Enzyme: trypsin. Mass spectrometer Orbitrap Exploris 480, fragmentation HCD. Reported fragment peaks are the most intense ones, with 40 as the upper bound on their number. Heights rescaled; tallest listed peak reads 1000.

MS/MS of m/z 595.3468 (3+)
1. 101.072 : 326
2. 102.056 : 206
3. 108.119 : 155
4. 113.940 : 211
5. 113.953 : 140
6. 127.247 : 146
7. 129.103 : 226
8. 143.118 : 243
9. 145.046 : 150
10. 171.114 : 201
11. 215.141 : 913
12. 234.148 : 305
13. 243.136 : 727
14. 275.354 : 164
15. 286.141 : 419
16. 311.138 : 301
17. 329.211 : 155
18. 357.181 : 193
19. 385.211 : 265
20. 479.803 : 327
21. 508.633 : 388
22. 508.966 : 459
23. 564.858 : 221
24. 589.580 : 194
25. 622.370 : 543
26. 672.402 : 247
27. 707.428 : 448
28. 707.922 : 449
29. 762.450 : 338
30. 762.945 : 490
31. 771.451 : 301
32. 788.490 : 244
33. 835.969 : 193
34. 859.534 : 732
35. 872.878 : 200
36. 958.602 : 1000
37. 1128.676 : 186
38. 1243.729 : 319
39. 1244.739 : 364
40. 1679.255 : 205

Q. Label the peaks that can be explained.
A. 234.148 [y2], 788.490 [y7], 859.534 [y8], 958.602 [y9], 479.803 [y9++], 564.858 [y11++], 1243.729 [y12], 622.370 [y12++], 707.428 [y14++], 771.451 [y15++], 835.969 [y16++], 243.136 [b2], 129.103 [y1-H2O], 762.450 [y15-H2O++], 762.945 [y15-NH3++], 215.141 [a2], 143.118 [int AV-CO], 171.114 [int AV], 286.141 [int AVD], 357.181 [int AVDA], 385.211 [int VDAV], 101.072 [immonium Q], 102.056 [immonium E], 1244.739 [y12 13C]

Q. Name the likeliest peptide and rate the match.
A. IEQAVDAVVAELKAISK
Probability correct: 0.99

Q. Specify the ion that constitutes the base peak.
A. The peak at m/z 958.602 comes from y9, that is, the last 9 residues (VAELKAISK), charge 1+.

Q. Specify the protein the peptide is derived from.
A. Chaperonin GroEL (groEL, A0A8S0XW11), residues 119 to 135.

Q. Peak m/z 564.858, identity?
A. m/z: 564.858 | Ion: y11++ | Description: the last 11 residues (AVVAELKAISK), charge 2+

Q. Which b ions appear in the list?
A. b2.